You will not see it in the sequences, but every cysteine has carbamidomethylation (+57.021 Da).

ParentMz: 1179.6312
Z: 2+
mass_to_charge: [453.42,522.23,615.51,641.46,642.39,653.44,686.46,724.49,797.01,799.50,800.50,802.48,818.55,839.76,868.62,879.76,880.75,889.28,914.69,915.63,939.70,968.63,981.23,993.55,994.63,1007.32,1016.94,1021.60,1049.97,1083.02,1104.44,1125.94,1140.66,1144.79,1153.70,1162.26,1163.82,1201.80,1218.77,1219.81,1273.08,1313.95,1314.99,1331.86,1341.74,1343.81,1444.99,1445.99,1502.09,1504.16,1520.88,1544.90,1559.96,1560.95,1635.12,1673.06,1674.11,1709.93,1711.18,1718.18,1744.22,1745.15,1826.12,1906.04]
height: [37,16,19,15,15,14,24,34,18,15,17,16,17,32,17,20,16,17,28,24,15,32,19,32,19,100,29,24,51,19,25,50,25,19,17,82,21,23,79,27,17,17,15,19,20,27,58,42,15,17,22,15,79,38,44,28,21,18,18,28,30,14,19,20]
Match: MELQLAIDLLNK[Label:13C(6)15N(2)]EDAAELANK[Label:13C(6)15N(2)] 99%
Mods: a heavy SILAC label on K12 and a heavy SILAC label on K21
Chemical formula: C89[13C]12H172N22[15N]4O35S
Calculated mass: 2357.2483 Da
Share of listed intensity explained: 49%
Backbone bonds with an ion: 13 of 20
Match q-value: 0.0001
Protein: 3-hexulose-6-phosphate synthase (SAV0570, Q99W39)
Position in protein: 1-21
Residues the ladder does not order: M1-E2, L3-L5, N11-K12, L18-K21
Fragment annotation: 453.42 y4; 653.44 y6 +AE; 724.49 y7 +A; 839.76 y8 +D; 968.63 y9 +E; 1218.77 y11 +NK[Label:13C(6)15N(2)]; 1331.86 y12 +L; 1444.99 y13 +L; 1559.96 y14 +D; 1673.06 y15 +I; 1744.22 y16 +A; 1049.97 y19++ +LQL; 615.51 b5; 686.46 b6 +A; 799.50 b7 +I; 914.69 b8 +D; 1140.66 b10 +LL; 1635.12 b14; 889.28 b16++ +AA; 1906.04 b17 +E; 1201.80 y11-NH3; 1502.09 b13-H2O; 1219.81 y11 13C; 1445.99 y13 13C; 1560.95 y14 13C; 1674.11 y15 13C; 1745.15 y16 13C

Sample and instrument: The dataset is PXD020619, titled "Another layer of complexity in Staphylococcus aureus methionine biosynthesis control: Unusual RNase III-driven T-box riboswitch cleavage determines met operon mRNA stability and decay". Material from Staphylococcus aureus subsp. aureus str. Newman was analysed. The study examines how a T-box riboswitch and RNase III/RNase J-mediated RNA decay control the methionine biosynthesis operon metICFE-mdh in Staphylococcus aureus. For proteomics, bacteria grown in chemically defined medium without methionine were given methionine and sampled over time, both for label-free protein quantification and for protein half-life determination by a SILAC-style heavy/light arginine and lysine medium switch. Conditions of this sample: strain: Newman; material: cells; medium: chemically defined medium without methionine; treatment: methionine addition after methionine deprivation; dose: 10 mM methionine. For digestion, trypsin was used. The fragment scans are low resolution (about ±0.5 m/z).